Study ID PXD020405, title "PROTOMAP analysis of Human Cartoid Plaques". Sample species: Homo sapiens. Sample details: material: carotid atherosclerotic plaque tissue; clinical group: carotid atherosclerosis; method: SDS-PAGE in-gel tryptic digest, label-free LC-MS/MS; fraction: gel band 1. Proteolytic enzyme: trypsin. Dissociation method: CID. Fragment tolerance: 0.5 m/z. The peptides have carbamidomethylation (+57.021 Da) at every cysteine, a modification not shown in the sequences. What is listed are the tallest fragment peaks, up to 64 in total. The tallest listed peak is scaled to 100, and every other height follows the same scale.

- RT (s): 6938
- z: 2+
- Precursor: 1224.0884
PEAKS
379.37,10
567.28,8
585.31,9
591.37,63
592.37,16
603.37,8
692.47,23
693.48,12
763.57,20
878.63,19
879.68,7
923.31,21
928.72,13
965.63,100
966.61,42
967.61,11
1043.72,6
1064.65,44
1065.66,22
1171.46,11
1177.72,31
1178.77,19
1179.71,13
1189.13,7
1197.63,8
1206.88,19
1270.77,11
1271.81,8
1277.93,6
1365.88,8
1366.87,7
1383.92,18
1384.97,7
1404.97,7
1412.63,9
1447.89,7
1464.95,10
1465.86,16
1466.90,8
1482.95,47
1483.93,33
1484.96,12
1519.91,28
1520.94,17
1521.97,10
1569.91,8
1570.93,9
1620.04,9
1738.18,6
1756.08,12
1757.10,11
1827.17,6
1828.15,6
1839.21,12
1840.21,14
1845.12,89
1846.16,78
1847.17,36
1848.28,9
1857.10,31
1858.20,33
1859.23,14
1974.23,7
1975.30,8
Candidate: ASTE[Methyl]AEPEVDNLLVSDATPDGFR
Estimated confidence: low
Runners-up: ASTEAE[Methyl]PEVDNLLVSDATPDGFR (very low)
Source protein: Isoform 5 of Tenascin (TNC, P24821-5)
Peak assignments for the first candidate:
y3	379.37
y5	591.37
y6	692.47
y7	763.57
y8	878.63
y9	965.63
y10	1064.65
y11	1177.72
y13	1404.97
y14	1519.91
y17	1845.12
y17++	923.31
y18	1974.23
b6	603.37
b9	928.72
b10	1043.72
b12	1270.77
b13	1383.92
b14	1482.95
b15	1569.91
b17	1756.08
b18	1857.10
y17-H2O	1827.17
b6-H2O	585.31
b13-H2O	1365.88
b14-H2O	1464.95
b14-NH3	1465.86
b17-H2O	1738.18
y5 iso1	592.37
y6 iso1	693.48
y8 iso1	879.68
y9 iso1	966.61
y10 iso1	1065.66
y11 iso1	1178.77
b12 iso1	1271.81
b13 iso1	1384.97
b14-NH3 iso1	1466.90
b14 iso1	1483.93
y14 iso1	1520.94
b15 iso1	1570.93
b17 iso1	1757.10
y17 iso1	1846.16
b18 iso1	1858.20
y18 iso1	1975.30